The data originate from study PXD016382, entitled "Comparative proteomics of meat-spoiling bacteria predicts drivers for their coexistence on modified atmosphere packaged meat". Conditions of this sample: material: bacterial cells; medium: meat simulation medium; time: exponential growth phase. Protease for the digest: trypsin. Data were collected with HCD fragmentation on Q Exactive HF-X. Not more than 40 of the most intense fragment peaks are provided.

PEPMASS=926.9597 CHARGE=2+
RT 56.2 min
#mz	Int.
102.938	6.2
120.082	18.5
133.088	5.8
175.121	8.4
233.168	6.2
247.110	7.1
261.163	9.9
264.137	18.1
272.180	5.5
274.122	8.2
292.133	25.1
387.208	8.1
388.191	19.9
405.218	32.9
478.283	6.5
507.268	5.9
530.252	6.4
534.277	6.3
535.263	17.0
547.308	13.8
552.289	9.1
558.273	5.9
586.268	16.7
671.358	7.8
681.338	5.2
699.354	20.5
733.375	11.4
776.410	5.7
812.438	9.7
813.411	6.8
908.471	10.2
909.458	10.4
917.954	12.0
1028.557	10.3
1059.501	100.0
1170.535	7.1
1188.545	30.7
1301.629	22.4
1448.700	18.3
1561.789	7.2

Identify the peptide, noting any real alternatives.
QYLFLEPNDADMQIR, probability 99%

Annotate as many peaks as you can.
1059.501,y9
405.218,b3
1188.545,y10
292.133,b2
1301.629,y11
388.191,b3-NH3
120.082,imm(F)
1448.700,y12
264.137,a2
535.263,b4-NH3
586.268,y10-NH3^2
547.308,y4
917.954,p-H2O^2
733.375,y6
261.163,LF internal
552.289,b4
175.121,y1
274.122,b2-H2O
387.208,b3-H2O
1561.789,y13
1170.535,y10-H2O
530.252,y9^2
534.277,b4-H2O
233.168,LF-CO internal
776.410,b6-H2O

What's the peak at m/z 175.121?
m/z 175.121 is labelled y1, which refers to the last residue (R), charge 1+.

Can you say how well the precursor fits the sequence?
The calculated m/z comes out at 926.9485, for an error of +12.0 ppm.